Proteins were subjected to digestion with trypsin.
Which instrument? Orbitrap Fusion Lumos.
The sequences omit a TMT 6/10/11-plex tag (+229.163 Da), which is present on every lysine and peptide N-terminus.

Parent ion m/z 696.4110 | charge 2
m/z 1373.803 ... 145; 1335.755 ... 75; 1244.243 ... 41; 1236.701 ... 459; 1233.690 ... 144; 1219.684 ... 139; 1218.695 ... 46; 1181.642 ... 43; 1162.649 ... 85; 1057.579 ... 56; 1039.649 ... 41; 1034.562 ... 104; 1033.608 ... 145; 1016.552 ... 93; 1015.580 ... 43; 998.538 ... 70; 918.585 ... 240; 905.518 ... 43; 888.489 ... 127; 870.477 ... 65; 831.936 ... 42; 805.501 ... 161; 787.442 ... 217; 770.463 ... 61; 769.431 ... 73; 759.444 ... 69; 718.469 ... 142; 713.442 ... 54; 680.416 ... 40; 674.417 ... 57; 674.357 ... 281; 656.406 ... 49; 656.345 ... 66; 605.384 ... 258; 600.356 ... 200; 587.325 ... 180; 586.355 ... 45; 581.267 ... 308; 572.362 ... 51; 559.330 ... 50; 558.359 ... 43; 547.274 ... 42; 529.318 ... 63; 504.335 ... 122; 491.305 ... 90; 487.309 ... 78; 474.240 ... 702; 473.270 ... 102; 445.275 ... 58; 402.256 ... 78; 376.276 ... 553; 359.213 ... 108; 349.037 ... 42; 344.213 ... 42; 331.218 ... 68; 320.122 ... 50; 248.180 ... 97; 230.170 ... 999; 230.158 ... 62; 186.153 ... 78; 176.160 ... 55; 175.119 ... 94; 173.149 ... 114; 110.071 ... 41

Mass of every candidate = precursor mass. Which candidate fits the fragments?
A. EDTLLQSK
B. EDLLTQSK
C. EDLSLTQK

(C)

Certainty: almost certain, 99%
Fragment assignments: 230.170 [whole tag], 331.218 [a1], 359.213 [b1], 376.276 [y1], 474.240 [b2], 487.309 [y2-NH3], 504.335 [y2], 559.330 [a3], 587.325 [b3], 605.384 [y3], 656.345 [b4-H2O], 674.357 [b4], 718.469 [y4], 759.444 [a5], 769.431 [b5-H2O], 787.442 [b5], 805.501 [y5], 870.477 [b6-H2O], 888.489 [b6], 918.585 [y6], 998.538 [b7-H2O], 1016.552 [b7], 1033.608 [y7]